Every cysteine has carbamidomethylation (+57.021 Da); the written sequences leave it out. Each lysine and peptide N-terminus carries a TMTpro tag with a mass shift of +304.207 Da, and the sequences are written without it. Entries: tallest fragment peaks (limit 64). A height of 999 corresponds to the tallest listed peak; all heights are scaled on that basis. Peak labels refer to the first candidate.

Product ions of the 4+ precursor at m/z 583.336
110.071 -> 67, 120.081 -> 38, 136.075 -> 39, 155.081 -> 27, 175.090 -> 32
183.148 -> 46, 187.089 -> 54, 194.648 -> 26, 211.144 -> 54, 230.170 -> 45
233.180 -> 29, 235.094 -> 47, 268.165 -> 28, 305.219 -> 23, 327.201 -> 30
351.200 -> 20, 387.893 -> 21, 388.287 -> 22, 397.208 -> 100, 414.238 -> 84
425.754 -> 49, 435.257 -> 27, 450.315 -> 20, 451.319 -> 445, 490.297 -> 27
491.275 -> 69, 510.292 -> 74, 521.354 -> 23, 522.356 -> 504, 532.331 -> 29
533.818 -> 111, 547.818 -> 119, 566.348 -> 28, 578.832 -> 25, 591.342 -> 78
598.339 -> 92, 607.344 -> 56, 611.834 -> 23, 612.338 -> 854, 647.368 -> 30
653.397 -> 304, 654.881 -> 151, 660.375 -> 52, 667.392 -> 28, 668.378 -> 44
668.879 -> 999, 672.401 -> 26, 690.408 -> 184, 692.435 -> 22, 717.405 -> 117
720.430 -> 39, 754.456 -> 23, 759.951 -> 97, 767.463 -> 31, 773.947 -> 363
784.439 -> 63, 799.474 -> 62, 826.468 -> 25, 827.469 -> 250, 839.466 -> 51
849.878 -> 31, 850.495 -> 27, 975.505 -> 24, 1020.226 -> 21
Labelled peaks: 110.071 -> H immonium; 155.081 -> internal-PG; 183.148 -> internal-LP-CO; 211.144 -> internal-LP; 268.165 -> internal-PGL; 327.201 -> y3++; 397.208 -> internal-PGLE; 414.238 -> b5++; 451.319 -> y1+; 490.297 -> b2+; 491.275 -> b7++; 510.292 -> internal-PGLEL; 522.356 -> y2+; 547.818 -> b8++; 578.832 -> prec-H2O++++; 591.342 -> b3+; 607.344 -> internal-PGLELP; 612.338 -> b9++; 653.397 -> y3+; 668.879 -> b10++; 672.401 -> b4-H2O+; 690.408 -> b4+; 717.405 -> b11++; 773.947 -> b12++; 784.439 -> y4+; 799.474 -> a5+; 827.469 -> b5+; 839.466 -> b13++
Peptide candidates:
  NATVHPGLELPLMMAK, secure
Elemental formula: C92[13C]14H178N22[15N]4O27S2
Monoisotopic mass: 2329.3147 Da
Share of listed intensity explained: 78%
Cleavages seen: 13 of 15

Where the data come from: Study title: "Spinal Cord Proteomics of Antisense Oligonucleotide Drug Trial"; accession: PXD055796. This sample is of Homo sapiens origin. Conditions of this sample: run type: fraction series; material: spinal cord tissue; extract: high-pH reversed-phase peptide fraction; fraction: 23. The enzyme used for digestion was trypsin. Fragment spectra were generated by HCD and measured on Orbitrap Astral.